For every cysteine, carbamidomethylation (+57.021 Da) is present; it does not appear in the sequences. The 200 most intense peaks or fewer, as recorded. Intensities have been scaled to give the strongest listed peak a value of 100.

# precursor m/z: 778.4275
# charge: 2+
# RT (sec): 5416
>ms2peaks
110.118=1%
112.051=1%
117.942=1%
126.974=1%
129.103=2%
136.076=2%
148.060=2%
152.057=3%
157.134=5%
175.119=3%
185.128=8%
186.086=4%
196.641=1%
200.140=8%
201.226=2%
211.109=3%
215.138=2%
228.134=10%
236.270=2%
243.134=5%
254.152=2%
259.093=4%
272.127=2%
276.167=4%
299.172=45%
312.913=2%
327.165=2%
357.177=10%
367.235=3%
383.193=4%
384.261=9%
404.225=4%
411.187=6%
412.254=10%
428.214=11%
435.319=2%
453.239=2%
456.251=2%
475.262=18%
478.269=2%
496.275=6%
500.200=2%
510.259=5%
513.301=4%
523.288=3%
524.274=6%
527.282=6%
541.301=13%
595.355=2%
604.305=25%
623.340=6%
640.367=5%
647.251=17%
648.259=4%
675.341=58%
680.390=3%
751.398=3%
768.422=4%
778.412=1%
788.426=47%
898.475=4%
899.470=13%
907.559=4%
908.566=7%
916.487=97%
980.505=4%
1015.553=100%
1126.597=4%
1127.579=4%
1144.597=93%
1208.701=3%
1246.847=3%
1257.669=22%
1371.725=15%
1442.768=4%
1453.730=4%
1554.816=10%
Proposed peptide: IANLEVQLAEAQTR
ID confidence: 99%
Chemical formula: C66H114N20O23 | Theoretical neutral mass: 1554.8366 Da | Precursor mass error: +2.5 ppm | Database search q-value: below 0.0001 | Residues the ladder does not order: none
Assignments: y9 1015.553; y8 916.487; y10 1144.597; y6 675.341; y7 788.426; b3 299.172; y5 604.305; y11 1257.669; y4 475.262; y12 1371.725; b5 541.301; internal ANLE 428.214; b4 412.254; internal NL 228.134; internal NLE 357.177; a4 384.261; internal NL-CO 200.140; b2 185.128; b6-NH3 623.340; b5-NH3 524.274; a2 157.134; b6 640.367; internal LE 243.134; b7 768.422; y13 1442.768; y8-H2O 898.475; y10-NH3 1127.579; y3 404.225; internal AN 186.086; a5 513.301; y2 276.167; b7-NH3 751.398; y1 175.119; b5-H2O 523.288; internal LE-CO 215.138

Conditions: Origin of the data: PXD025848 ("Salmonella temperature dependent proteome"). The sample is from Salmonella enterica subsp. enterica serovar Typhimurium str. 14028S. Recorded for this sample: strain: 14028s (NCTC 12023); genotype: wild type; material: whole cell lysate; treatment: growth temperature 20 °C; medium: LB medium. Peptides were generated by digestion with trypsin. Spectra were acquired on Q Exactive.